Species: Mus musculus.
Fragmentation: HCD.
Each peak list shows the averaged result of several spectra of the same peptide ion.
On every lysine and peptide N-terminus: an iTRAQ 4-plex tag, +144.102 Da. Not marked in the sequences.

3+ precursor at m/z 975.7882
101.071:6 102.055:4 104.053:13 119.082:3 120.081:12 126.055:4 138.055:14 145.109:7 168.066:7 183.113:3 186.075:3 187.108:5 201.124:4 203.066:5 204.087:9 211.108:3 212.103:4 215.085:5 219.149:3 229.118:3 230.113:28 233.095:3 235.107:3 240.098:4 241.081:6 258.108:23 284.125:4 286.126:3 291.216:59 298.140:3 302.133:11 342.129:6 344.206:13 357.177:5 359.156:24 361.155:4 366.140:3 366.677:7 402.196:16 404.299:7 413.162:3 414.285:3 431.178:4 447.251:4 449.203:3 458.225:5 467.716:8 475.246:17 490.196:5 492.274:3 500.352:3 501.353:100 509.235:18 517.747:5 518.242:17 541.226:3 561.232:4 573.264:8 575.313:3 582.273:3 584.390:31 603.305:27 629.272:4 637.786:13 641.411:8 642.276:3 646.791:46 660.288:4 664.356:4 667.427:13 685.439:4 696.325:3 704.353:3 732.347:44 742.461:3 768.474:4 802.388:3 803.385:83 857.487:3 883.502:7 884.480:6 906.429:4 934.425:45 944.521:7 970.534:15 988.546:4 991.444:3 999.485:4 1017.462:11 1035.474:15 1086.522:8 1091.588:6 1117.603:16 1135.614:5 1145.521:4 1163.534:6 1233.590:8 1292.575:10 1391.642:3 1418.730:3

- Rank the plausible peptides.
  AQMQEAMTQEVSDVFSDTTT(ph)PIK (very high, 98%)

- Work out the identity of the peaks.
  101.071 [Imm-Q] | 102.055 [Imm-E] | 104.053 [Imm-M] | 120.081 [Imm-F] | 145.109 [intact tag] | 187.108 [internal VS] | 201.124 [internal EV-CO] | 203.066 [internal SD] | 211.108 [internal EV-H2O] | 212.103 [internal TQ-H2O] | 215.085 [internal MT-H2O] | 229.118 [internal EV] | 230.113 [internal TQ] | 233.095 [internal MT] | 235.107 [internal FS] | 240.098 [internal QE-H2O] | 258.108 [internal QE] | 284.125 [internal VSD-H2O] | 291.216 [y1] | 302.133 [internal VSD] | 344.206 [b2] | 357.177 [internal QEV] | 359.156 [internal TQE] | 361.155 [internal MTQ] | 404.299 [y2] | 431.178 [internal EVSD] | 447.251 [a3] | 449.203 [internal SDVF] | 458.225 [b3-NH3] | 475.246 [b3] | 490.196 [internal MTQE] | 501.353 [y3] | 575.313 [a4] | 584.390 [y4-H3PO4] | 603.305 [b4] | 664.356 [y4-H2O] | 685.439 [y5-H3PO4] | 704.353 [a5] | 732.347 [b5] | 803.385 [b6] | 906.429 [a7] | 934.425 [b7] | 988.546 [y8-H3PO4] | 999.485 [y7] | 1017.462 [b8-H2O] | 1035.474 [b8] | 1086.522 [y8] | 1135.614 [y9-H3PO4] | 1145.521 [b9-H2O] | 1163.534 [b9] | 1233.590 [y9] | 1292.575 [b10] | 1391.642 [b11]

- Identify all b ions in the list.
  b2, b3, b4, b5, b6, b7, b8, b9, b10 and b11.

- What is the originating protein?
  Vinculin (Vcl, Q64727), residues 585 to 607.

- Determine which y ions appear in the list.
  y1, y2, y3, y7, y8 and y9.